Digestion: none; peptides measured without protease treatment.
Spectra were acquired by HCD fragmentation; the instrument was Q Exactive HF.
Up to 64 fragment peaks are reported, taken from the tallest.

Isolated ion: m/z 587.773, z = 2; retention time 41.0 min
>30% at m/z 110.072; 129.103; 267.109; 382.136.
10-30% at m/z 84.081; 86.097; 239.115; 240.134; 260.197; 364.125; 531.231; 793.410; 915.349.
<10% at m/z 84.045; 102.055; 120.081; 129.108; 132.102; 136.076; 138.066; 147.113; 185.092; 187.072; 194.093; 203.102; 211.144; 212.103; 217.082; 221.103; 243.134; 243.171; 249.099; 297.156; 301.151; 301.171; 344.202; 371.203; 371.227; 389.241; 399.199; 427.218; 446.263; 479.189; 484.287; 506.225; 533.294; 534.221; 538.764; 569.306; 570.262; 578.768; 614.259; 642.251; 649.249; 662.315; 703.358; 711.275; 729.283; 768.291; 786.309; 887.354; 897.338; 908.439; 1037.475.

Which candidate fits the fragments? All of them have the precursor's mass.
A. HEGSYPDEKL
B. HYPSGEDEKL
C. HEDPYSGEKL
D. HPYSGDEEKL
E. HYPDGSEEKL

Which one? C, HEDPYSGEKL.

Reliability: confident
Assigned peaks: 132.102 [y1], 260.197 [y2], 389.241 [y3], 446.263 [y4], 533.294 [y5], 793.410 [y7], 908.439 [y8], 1037.475 [y9], 267.109 [b2], 382.136 [b3], 479.189 [b4], 642.251 [b5], 729.283 [b6], 786.309 [b7], 915.349 [b8], 243.171 [y2-17], 371.227 [y3-18], 249.099 [b2-18], 364.125 [b3-18], 711.275 [b6-18], 768.291 [b7-18], 897.338 [b8-18], 239.115 [a2], 614.259 [a5], 887.354 [a8], 578.768 [precursor-18^2+], 187.072 [int GE], 534.221 [int PYSGE], 662.315 [int PYSGEK], 84.045 [immonium E-18], 84.081 [immonium K-17], 86.097 [immonium L/I], 102.055 [immonium E], 110.072 [immonium H], 136.076 [immonium Y]